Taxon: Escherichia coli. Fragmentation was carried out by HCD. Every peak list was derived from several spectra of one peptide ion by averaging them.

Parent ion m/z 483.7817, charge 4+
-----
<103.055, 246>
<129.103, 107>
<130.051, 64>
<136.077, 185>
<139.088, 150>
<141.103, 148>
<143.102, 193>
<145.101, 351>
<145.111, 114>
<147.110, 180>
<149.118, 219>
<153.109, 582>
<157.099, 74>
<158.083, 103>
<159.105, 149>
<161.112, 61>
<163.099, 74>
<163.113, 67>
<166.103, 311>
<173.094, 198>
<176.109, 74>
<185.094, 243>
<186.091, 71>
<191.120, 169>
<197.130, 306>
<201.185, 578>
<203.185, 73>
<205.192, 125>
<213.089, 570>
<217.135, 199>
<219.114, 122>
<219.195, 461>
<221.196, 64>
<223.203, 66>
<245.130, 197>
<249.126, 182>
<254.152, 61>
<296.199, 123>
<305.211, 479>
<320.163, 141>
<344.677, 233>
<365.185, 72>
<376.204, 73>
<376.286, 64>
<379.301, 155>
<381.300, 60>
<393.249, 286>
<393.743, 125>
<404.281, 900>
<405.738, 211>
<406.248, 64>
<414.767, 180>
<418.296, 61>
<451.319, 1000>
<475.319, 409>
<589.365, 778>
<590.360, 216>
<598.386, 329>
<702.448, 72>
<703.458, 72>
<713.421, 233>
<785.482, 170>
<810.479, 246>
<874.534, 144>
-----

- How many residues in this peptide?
  12 residues in total.

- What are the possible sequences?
  [+304.2054]-VANLTAFTPDFK[+304.2054] - very strong, 99%

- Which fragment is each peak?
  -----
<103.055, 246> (none)
<129.103, 107> (none)
<130.051, 64> (none)
<136.077, 185> (none)
<139.088, 150> (none)
<141.103, 148> (none)
<143.102, 193> (none)
<145.101, 351> (none)
<145.111, 114> (none)
<147.110, 180> (none)
<149.118, 219> (none)
<153.109, 582> (none)
<157.099, 74> (none)
<158.083, 103> (none)
<159.105, 149> (none)
<161.112, 61> (none)
<163.099, 74> (none)
<163.113, 67> (none)
<166.103, 311> (none)
<173.094, 198> (none)
<176.109, 74> (none)
<185.094, 243> (none)
<186.091, 71> (none)
<191.120, 169> (none)
<197.130, 306> (none)
<201.185, 578> (none)
<203.185, 73> (none)
<205.192, 125> (none)
<213.089, 570> (none)
<217.135, 199> (none)
<219.114, 122> (none)
<219.195, 461> (none)
<221.196, 64> (none)
<223.203, 66> (none)
<245.130, 197> (none)
<249.126, 182> (none)
<254.152, 61> (none)
<296.199, 123> (none)
<305.211, 479> (tag ion)
<320.163, 141> (int(TAF))
<344.677, 233> (none)
<365.185, 72> (none)
<376.204, 73> (none)
<376.286, 64> (a1)
<379.301, 155> (none)
<381.300, 60> (none)
<393.249, 286> (none)
<393.743, 125> (none)
<404.281, 900> (b1)
<405.738, 211> (y4++)
<406.248, 64> (none)
<414.767, 180> (none)
<418.296, 61> (none)
<451.319, 1000> (y1)
<475.319, 409> (b2)
<589.365, 778> (b3)
<590.360, 216> (b3 isotope)
<598.386, 329> (y2)
<702.448, 72> (b4)
<703.458, 72> (none)
<713.421, 233> (y3)
<785.482, 170> (b5-H2O)
<810.479, 246> (y4)
<874.534, 144> (b6)
-----

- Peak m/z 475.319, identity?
  The ion at m/z 475.319 is b2, corresponding to the first 2 residues (VA), charge 1+.